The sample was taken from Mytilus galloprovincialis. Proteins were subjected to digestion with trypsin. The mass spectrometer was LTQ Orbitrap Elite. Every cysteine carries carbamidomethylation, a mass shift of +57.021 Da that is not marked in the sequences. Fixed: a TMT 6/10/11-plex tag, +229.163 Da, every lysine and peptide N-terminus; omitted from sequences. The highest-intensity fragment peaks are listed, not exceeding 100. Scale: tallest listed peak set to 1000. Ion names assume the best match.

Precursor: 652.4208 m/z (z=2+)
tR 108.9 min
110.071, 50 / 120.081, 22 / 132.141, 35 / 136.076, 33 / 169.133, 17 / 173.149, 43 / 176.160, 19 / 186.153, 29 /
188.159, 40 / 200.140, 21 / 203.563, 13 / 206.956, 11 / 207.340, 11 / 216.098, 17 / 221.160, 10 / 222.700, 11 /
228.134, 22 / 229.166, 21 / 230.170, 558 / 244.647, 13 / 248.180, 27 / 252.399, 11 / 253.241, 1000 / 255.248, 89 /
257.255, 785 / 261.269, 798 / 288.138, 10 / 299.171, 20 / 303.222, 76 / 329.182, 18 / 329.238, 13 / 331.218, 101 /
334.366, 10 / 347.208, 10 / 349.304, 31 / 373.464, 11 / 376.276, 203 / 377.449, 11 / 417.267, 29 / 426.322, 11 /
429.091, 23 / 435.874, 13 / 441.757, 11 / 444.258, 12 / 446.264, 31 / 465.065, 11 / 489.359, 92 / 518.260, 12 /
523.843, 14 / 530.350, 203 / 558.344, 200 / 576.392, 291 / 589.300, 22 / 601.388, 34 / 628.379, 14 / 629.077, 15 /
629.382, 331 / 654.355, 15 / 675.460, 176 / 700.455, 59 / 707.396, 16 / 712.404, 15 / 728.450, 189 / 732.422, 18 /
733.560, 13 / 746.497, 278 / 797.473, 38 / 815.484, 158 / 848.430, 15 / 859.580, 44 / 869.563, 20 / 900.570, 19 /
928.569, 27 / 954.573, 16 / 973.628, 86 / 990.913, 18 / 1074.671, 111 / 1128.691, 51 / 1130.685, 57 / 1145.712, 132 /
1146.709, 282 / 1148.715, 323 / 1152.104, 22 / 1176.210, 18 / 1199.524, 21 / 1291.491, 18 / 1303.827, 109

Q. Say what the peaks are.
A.
| m/z | ion |
|---|---|
| 230.170 | intact tag |
| 299.171 | int. NIA |
| 303.222 | a1 |
| 331.218 | b1 |
| 376.276 | y1 |
| 417.267 | a2 |
| 489.359 | y2 |
| 530.350 | a3 |
| 558.344 | b3 |
| 576.392 | y3 |
| 601.388 | a4 |
| 629.382 | b4 |
| 675.460 | y4 |
| 700.455 | a5 |
| 728.450 | b5 |
| 746.497 | y5 |
| 797.473 | b6-H2O |
| 815.484 | b6 |
| 859.580 | y6 |
| 900.570 | a7 |
| 928.569 | b7 |
| 973.628 | y7 |
| 1303.827 | prec |

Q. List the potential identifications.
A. TNIAVSLK, probability 99%

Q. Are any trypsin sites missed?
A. The peptide contains none.

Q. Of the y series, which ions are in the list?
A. y1, y2, y3, y4, y5, y6 and y7.

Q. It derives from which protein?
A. Copper transport protein ATOX1 (MGAL_10B009303, A0A8B6D2Y5), residues 61 to 68.